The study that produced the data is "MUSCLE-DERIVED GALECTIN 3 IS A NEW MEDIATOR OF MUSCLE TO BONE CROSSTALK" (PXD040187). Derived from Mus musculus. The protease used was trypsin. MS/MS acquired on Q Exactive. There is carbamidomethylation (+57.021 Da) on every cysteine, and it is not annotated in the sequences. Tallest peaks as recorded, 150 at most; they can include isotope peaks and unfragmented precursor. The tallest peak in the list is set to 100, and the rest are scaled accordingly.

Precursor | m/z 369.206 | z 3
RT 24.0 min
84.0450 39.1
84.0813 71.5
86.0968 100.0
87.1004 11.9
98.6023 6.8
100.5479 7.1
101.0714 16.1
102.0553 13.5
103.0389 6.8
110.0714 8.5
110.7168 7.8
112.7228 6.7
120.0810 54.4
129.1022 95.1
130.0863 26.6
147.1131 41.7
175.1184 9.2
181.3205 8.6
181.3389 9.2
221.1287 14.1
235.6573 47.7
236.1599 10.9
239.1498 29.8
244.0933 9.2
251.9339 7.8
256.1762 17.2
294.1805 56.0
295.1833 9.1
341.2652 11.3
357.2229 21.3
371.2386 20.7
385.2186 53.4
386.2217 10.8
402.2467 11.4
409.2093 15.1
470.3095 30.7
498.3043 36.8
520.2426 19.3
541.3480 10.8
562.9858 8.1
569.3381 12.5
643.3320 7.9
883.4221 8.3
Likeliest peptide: VREIAQDFK
How sure: near certain, 99%
Mods: none; Chemical formula: C49H80N14O15; Matched intensity: 79%; Cleavages seen: 7 of 8; Observed mass: 1104.596 Da
Annotated peaks: 84.0450 [imm E-H2O], 84.0813 [imm K-NH3], 86.0968 [imm L/I], 87.1004 [imm L/I isotope], 101.0714 [imm Q], 102.0553 [imm E], 120.0810 [b2-NH3(2+)], 129.1022 [y1-H2O], 130.0863 [y1-NH3], 147.1131 [y1], 239.1498 [b2-NH3], 244.0933 [int QD], 256.1762 [b2], 294.1805 [y2], 295.1833 [y2 isotope], 357.2229 [a3], 385.2186 [b3], 386.2217 [b3 isotope], 409.2093 [y3], 470.3095 [a4], 498.3043 [b4], 520.2426 [y4-NH3], 541.3480 [a5], 569.3381 [b5]